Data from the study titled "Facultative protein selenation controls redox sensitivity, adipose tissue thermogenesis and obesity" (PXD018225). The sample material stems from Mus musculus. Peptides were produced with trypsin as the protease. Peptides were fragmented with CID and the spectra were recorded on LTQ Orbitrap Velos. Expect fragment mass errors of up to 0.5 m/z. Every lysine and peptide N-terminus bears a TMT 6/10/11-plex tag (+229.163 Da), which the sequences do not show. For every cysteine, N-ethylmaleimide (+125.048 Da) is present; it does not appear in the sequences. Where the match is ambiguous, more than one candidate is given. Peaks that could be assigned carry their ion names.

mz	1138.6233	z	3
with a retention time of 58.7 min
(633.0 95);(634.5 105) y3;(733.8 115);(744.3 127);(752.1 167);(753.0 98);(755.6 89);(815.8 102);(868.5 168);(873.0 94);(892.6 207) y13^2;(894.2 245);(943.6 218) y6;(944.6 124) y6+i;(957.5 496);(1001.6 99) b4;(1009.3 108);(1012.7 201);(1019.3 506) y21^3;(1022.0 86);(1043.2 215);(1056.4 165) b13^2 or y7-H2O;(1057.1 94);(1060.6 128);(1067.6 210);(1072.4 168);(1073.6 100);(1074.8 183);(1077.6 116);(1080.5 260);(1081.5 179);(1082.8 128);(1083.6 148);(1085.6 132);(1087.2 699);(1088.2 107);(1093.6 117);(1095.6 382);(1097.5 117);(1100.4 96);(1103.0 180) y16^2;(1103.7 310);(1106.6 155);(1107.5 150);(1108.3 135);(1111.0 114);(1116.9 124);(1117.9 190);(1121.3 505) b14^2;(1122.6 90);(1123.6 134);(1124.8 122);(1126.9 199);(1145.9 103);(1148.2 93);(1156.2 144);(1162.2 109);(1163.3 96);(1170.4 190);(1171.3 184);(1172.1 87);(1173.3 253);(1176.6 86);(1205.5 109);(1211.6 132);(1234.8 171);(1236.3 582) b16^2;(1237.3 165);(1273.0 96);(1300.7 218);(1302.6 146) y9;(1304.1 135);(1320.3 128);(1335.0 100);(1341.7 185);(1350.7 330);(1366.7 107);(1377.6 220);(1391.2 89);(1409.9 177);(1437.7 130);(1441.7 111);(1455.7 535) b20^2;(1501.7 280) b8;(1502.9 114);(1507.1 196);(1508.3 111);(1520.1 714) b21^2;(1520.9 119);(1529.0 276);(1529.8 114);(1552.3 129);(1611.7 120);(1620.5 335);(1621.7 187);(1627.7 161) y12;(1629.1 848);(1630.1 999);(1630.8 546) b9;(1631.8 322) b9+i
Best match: EKVWAHYEERPVEEVMPVLEEK
Probability: 99%
Chemical formula: C147[13C]12H248N33[15N]3O44S; Calculated mass: 3412.8309 Da; Mass error: +5.0 ppm; Matched intensity: 26%; Cleavages seen: 12 of 21; Protein's organism: Mus musculus